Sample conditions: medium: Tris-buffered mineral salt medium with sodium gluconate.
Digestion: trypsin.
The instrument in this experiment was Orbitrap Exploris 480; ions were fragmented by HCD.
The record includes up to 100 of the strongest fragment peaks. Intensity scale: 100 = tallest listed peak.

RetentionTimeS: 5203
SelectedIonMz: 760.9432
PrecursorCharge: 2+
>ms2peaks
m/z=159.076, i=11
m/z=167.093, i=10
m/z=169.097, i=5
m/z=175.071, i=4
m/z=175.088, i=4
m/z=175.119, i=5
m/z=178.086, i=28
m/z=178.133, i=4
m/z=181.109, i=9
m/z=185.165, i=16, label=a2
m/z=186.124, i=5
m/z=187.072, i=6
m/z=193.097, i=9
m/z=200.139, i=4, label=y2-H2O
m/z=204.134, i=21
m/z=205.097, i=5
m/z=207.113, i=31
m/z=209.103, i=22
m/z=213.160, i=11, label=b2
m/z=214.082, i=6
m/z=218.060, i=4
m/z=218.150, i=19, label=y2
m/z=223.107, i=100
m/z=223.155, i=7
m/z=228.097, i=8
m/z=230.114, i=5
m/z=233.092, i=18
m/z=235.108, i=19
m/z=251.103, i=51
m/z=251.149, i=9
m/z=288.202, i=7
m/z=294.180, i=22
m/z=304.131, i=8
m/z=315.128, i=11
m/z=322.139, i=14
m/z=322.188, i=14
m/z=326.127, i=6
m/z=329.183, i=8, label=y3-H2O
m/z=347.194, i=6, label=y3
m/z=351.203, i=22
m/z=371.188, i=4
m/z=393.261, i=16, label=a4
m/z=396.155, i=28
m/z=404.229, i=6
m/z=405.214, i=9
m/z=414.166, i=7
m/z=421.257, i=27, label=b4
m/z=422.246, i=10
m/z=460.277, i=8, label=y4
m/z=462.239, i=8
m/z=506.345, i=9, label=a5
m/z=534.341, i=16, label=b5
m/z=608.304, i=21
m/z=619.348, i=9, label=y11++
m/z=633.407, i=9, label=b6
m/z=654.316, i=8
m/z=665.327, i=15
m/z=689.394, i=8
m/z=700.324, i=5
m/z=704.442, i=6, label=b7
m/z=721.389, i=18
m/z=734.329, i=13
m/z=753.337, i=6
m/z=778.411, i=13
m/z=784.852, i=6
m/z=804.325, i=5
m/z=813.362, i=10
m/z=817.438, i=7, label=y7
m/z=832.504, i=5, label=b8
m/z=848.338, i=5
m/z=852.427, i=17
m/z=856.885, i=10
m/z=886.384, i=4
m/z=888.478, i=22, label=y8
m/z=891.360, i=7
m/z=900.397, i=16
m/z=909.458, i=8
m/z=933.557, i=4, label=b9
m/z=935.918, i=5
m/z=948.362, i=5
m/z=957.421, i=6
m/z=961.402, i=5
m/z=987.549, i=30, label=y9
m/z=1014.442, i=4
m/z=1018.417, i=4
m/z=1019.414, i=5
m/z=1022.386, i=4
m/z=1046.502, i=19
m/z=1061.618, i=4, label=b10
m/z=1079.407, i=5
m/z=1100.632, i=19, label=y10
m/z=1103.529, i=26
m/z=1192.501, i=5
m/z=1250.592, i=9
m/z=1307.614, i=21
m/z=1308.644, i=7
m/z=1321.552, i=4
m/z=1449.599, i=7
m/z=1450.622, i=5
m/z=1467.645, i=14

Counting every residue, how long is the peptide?
Number of residues: 14.

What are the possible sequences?
LVAHLVAQTQLEAK (0.99)

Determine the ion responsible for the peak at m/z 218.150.
The signal at m/z 218.150 is annotated y2: the last 2 residues (AK), charge 1+.